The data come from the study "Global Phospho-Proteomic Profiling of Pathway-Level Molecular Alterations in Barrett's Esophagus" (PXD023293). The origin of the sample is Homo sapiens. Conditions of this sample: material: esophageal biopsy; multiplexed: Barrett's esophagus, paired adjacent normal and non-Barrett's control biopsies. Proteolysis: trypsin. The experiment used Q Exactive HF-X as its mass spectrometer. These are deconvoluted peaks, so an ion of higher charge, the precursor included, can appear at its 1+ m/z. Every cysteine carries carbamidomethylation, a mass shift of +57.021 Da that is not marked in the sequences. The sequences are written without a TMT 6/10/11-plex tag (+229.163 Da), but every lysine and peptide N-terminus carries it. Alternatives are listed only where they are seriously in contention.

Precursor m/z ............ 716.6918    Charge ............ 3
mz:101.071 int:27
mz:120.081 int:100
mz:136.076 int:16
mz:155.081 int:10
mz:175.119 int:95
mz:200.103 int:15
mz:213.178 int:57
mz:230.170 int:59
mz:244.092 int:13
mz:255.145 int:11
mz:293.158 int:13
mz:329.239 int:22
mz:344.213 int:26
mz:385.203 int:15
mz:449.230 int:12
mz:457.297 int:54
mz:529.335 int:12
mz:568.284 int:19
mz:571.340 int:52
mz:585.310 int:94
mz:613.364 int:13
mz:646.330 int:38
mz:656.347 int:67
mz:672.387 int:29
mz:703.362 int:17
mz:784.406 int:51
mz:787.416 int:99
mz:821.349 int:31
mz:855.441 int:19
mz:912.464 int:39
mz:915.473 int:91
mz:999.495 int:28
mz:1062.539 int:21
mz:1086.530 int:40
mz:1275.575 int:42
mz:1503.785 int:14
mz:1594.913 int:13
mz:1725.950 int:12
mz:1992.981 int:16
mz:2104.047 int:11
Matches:
1. NLNTDQFSSGAQAPNAQR	very strong, 99%
Molecular formula: C86[13C]4H143N28[15N]O32
Monoisotopic mass: 2147.0558 Da
Mass error: -1.1 ppm
Intensity explained: 74%
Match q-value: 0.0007
Taxon: Homo sapiens
Measured neutral mass: 2147.054 Da
Stretches of unproven order: P14-Q17
Peak assignments:
mz:101.071 int:27 [immonium Q]
mz:120.081 int:100 [immonium F]
mz:136.076 int:16 [?]
mz:155.081 int:10 [?]
mz:175.119 int:95 [y1]
mz:200.103 int:15 [internal AQ]
mz:213.178 int:57 [?]
mz:230.170 int:59 [tag ion]
mz:244.092 int:13 [internal DQ]
mz:255.145 int:11 [?]
mz:293.158 int:13 [y5^2]
mz:329.239 int:22 [?]
mz:344.213 int:26 [b1]
mz:385.203 int:15 [?]
mz:449.230 int:12 [?]
mz:457.297 int:54 [b2]
mz:529.335 int:12 [?]
mz:568.284 int:19 [y5-NH3]
mz:571.340 int:52 [b3]
mz:585.310 int:94 [y5]
mz:613.364 int:13 [?]
mz:646.330 int:38 [?]
mz:656.347 int:67 [y6]
mz:672.387 int:29 [b4]
mz:703.362 int:17 [?]
mz:784.406 int:51 [y7]
mz:787.416 int:99 [b5]
mz:821.349 int:31 [?]
mz:855.441 int:19 [y8]
mz:912.464 int:39 [y9]
mz:915.473 int:91 [b6]
mz:999.495 int:28 [y10]
mz:1062.539 int:21 [b7]
mz:1086.530 int:40 [y11]
mz:1275.575 int:42 [?]
mz:1503.785 int:14 [?]
mz:1594.913 int:13 [?]
mz:1725.950 int:12 [?]
mz:1992.981 int:16 [?]
mz:2104.047 int:11 [?]